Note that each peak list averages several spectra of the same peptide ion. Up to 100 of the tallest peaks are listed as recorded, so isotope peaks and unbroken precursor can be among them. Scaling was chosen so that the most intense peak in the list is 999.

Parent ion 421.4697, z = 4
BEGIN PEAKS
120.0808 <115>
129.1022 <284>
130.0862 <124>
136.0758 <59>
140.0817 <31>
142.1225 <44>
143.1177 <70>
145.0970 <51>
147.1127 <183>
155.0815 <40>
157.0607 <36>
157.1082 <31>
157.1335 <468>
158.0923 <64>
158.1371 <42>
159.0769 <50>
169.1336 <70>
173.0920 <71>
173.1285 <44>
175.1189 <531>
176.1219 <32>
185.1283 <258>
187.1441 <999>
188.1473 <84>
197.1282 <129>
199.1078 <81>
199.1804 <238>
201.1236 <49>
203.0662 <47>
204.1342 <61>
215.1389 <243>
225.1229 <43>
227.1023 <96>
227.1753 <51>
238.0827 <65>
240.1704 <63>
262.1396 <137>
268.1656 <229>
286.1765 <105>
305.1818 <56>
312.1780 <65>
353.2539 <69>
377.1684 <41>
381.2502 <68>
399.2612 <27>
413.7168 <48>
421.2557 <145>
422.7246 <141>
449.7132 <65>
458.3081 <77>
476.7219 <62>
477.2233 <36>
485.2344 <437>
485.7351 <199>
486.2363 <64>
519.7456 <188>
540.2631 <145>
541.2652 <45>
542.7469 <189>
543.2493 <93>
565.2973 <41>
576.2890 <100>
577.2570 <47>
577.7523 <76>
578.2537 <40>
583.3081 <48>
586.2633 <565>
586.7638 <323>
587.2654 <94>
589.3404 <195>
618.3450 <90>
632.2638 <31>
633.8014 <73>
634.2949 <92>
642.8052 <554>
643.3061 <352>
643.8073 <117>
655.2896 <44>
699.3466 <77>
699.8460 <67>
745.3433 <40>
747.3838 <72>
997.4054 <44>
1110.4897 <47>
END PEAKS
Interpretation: LATLLSDASRDNNHR (99%)
Modified residues: none
Chemical formula: C68H115N25O25
Calculated mass: 1681.8496 Da
Matched intensity: 72%
Cleavages seen: 11 of 14
Protein match: Uncharacterized lipoprotein YbjP (ybjP, P75818)
Residues the ladder does not order: L1-A2, S9-R10
Explained peaks: 145.0970 (internal AT-CO) | 155.0815 (internal AT-H2O) | 157.1082 (y1-H2O+) | 157.1335 (a2+) | 158.0923 (y1-NH3+) | 158.1371 (a2+ M+1) | 159.0769 (internal AS) | 173.0920 (internal AT) | 173.1285 (internal LS-CO) | 175.1189 (y1+) | 176.1219 (y1+ M+1) | 185.1283 (b2+) | 187.1441 (internal TL-CO) | 188.1473 (internal TL-CO M+1) | 197.1282 (internal TL-H2O) | 199.1804 (internal LL-CO) | 201.1236 (internal LS) | 203.0662 (internal SD) | 215.1389 (internal TL) | 227.1753 (internal LL) | 268.1656 (b3-H2O+) | 286.1765 (b3+) | 312.1780 (y2+) | 381.2502 (b4-H2O+) | 399.2612 (b4+) | 449.7132 (y7++) | 476.7219 (y8-NH3++) | 477.2233 (y8-NH3++ M+1) | 485.2344 (y8++) | 485.7351 (y8++ M+1) | 486.2363 (y8++ M+2) | 540.2631 (y4+) | 541.2652 (y4+ M+1) | 542.7469 (y9++) | 543.2493 (y9++ M+1) | 577.2570 (y10-H2O++) | 577.7523 (y10-NH3++) | 578.2537 (y10-NH3++ M+1) | 586.2633 (y10++) | 586.7638 (y10++ M+1) | 587.2654 (y10++ M+2) | 633.8014 (y11-H2O++) | 634.2949 (y11-NH3++) | 642.8052 (y11++) | 643.3061 (y11++ M+1) | 643.8073 (y11++ M+2) | 655.2896 (y5+) | 699.3466 (y12++) | 699.8460 (y12++ M+1)

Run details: Sample organism: Escherichia coli. The fragmentation method was HCD.